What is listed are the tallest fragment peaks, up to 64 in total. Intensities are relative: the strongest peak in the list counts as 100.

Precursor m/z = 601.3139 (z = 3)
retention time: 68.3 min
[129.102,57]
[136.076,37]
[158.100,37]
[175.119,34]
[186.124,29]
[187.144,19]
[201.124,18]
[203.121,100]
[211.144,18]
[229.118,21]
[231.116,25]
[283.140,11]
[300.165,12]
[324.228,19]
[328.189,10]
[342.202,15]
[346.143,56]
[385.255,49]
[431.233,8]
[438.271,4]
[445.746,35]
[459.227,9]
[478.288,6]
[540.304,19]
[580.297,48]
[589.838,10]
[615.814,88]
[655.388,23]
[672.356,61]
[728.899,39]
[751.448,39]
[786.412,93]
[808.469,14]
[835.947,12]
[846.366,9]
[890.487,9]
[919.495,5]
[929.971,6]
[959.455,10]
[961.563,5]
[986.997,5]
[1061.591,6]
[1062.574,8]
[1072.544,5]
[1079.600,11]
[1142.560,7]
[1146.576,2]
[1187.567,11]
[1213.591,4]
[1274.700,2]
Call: MVDLLAGPDAYRDLPR
Assignment confidence: 98%
Could also be: -
Theoretical neutral mass: 1800.9193 Da | Mass error: +0.3 ppm | Cleavages seen: 9 of 15 | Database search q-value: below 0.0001 | Species: Mus musculus | Neutral mass: 1800.920 Da | Residues whose order the peaks leave open: G7-D9, A10-D13, L14-P15
Fragment ions:
136.076: immonium Y
175.119: y1
201.124: int. DL-CO
203.121: a2
211.144: int. LP
229.118: int. DL
231.116: b2
328.189: int. VDL
342.202: int. DLL
346.143: b3
385.255: y3
431.233: a4
445.746: y7(2+)
459.227: b4
580.297: y10(2+)
615.814: y11(2+)
672.356: y12(2+)
728.899: y13(2+)
786.412: y14(2+)
835.947: y15(2+)
890.487: y7
1142.560: y10-NH3
1213.591: y11-NH3

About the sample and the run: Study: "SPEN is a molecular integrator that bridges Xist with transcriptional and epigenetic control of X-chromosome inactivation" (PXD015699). Material from Mus musculus was analysed. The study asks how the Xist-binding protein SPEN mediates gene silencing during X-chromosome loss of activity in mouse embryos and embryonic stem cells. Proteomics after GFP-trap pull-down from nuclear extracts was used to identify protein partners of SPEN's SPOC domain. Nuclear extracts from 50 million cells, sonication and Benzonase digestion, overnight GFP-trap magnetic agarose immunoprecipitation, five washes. Digest: trypsin. Fragment spectra were generated by HCD and measured on Q Exactive HF-X.